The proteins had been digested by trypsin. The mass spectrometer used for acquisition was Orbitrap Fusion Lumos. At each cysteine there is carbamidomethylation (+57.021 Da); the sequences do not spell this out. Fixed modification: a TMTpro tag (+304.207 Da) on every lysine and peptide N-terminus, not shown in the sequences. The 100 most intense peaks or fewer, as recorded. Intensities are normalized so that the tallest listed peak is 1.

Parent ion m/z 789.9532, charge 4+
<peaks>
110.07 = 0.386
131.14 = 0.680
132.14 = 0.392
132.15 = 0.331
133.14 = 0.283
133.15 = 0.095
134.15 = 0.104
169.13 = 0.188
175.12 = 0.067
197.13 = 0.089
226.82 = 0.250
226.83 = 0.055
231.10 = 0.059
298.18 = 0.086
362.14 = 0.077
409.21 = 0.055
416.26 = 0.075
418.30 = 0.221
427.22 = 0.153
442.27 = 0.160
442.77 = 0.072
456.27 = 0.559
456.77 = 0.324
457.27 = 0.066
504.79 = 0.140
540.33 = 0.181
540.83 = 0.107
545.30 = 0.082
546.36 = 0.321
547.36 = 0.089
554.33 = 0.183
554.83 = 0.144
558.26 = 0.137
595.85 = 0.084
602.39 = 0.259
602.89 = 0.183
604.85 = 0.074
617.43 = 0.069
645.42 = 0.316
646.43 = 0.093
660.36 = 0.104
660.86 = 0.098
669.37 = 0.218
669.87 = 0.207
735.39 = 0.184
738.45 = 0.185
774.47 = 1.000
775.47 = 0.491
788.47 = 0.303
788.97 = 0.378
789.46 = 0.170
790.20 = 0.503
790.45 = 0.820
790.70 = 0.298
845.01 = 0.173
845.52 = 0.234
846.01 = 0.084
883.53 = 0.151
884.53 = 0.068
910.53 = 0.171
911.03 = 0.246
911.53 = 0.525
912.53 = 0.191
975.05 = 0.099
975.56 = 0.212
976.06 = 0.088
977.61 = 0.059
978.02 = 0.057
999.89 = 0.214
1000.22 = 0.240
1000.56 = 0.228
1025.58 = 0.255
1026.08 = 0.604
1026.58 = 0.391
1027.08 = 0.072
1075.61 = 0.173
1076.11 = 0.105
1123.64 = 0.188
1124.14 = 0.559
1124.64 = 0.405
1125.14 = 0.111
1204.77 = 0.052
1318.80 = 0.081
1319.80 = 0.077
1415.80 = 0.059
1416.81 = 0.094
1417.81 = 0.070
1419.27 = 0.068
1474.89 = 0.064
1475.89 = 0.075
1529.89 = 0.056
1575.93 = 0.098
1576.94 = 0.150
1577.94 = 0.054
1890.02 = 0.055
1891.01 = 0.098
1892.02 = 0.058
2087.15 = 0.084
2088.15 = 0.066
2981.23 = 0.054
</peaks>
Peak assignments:
m/z 110.07: imm H
m/z 131.14: tag reporter
m/z 132.14: tag reporter
m/z 132.15: tag reporter
m/z 133.14: tag reporter
m/z 133.15: tag reporter
m/z 134.15: tag reporter
m/z 169.13: int. PV-28
m/z 175.12: y1
m/z 197.13: int. PV
m/z 231.10: int. TE
m/z 298.18: int. PVT
m/z 362.14: int. TEM
m/z 416.26: y3
m/z 418.30: b1
m/z 427.22: int. PVTE
m/z 456.27: b5^2
m/z 456.77: b5^2 iso1
m/z 457.27: b5^2 iso2
m/z 504.79: b6^2
m/z 545.30: y4
m/z 546.36: b2
m/z 547.36: b2 iso1
m/z 554.33: b7^2
m/z 554.83: b7^2 iso1
m/z 558.26: int. PVTEM
m/z 595.85: b8-18^2
m/z 602.39: y7^2
m/z 602.89: y7^2 iso1
m/z 604.85: b8^2
m/z 617.43: a3
m/z 645.42: b3
m/z 646.43: b3 iso1
m/z 669.37: b9^2
m/z 669.87: b9^2 iso1
m/z 774.47: b4
m/z 775.47: b4 iso1
m/z 845.01: y12^2
m/z 845.52: y12^2 iso1
m/z 846.01: y12^2 iso2
m/z 883.53: a5
m/z 884.53: a5 iso1
m/z 910.53: y13^2
m/z 911.03: y13^2 iso1
m/z 911.53: b5
m/z 912.53: b5 iso1
m/z 975.05: y14^2
m/z 975.56: y14^2 iso1
m/z 976.06: y14^2 iso2
m/z 977.61: y5
m/z 1025.58: y15^2
m/z 1026.08: y15^2 iso1
m/z 1026.58: y15^2 iso2
m/z 1027.08: y15^2 iso3
m/z 1123.64: y17^2
m/z 1318.80: y8
m/z 1319.80: y8 iso1
m/z 1474.89: y10
m/z 1475.89: y10 iso1
m/z 1575.93: y11
m/z 1576.94: y11 iso1
m/z 1577.94: y11 iso2
Top hit: IQVEHPVTEMITGVDLIKEQLR (almost certain, 99%)
PTMs: only the fixed ones
Molecular formula: C128[13C]14H240N32[15N]4O41S
Explained intensity: 65%
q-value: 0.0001